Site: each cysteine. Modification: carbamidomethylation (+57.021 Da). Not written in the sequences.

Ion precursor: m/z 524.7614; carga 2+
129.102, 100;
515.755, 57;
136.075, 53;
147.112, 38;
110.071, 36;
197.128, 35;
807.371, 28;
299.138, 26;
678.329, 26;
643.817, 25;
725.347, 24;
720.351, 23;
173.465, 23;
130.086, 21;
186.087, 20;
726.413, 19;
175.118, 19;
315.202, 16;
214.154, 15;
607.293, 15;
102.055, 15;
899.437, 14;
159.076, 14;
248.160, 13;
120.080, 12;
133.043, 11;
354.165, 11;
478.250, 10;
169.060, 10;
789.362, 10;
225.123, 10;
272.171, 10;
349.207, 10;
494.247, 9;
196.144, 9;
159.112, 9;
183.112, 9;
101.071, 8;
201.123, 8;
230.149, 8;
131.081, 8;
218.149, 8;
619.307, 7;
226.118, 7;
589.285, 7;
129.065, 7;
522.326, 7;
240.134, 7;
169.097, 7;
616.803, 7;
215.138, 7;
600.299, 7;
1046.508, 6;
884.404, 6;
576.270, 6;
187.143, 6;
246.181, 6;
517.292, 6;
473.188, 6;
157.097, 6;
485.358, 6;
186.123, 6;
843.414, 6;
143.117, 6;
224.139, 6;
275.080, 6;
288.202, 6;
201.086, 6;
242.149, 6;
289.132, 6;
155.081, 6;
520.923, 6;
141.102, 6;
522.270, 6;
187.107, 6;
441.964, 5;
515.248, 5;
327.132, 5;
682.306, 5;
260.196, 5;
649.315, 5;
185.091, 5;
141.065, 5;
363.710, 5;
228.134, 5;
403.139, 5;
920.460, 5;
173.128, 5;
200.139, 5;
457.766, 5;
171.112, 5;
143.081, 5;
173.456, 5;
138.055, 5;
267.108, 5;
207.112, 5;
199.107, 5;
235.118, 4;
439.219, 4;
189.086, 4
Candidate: QLEAEETTK (secure)
PTMs: none; Mass error: -0.2 ppm; Matched intensity: 37%; Precursor neutral mass: 1047.508 Da
Peak labels: y1-18 = 129.10, parent-18^2 = 515.76, y1 = 147.11, y7 = 807.37, y6 = 678.33, y1-17 = 130.09, a2 = 214.15, y5 = 607.29, Imm-E = 102.06, y2 = 248.16, b3-17 = 354.17, y4 = 478.25, y7-18 = 789.36, b2-17 = 225.12, y3 = 349.21, a1 = 101.07, y2-18 = 230.15, y5-18 = 589.29, b8-18 = 884.40, b2-18 = 224.14, b2 = 242.15, b6-18 = 682.31, y8 = 920.46

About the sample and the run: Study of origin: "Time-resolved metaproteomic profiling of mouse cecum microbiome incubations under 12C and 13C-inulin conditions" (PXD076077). Proteins were proteolysed with trypsin. For these measurements the instrument was Orbitrap Fusion and fragmentation was done by HCD.